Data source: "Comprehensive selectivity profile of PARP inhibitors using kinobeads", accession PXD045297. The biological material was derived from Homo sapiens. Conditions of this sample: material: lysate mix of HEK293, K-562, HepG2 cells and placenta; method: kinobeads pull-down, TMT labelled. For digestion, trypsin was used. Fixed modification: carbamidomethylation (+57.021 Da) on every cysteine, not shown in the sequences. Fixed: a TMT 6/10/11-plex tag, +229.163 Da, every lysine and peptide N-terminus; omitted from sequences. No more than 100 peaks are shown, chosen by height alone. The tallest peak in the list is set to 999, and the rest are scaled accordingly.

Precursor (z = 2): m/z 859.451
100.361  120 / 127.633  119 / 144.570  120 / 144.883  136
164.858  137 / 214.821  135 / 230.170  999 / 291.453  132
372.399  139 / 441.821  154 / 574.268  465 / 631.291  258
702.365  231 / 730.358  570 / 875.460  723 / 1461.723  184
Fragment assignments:
- y5, 875.460
- b3, 574.268
- b4, 631.291
- b5, 730.358
- a5, 702.365
- intact tag, 230.170
Top candidate: NDDGVIPCQNK
Assignment confidence: 0.90
Close rivals: nothing close
Mods: only the fixed ones
Chemical formula: C66[13C]8H122N18[15N]2O24S
Matched intensity: 70%
Bonds covered: 4 of 10
From protein: Tyrosine-protein kinase Tec (TEC, P42680)
Neutral mass: 1716.887 Da
Order not fixed by the main ion series: N1-D3, P7-K11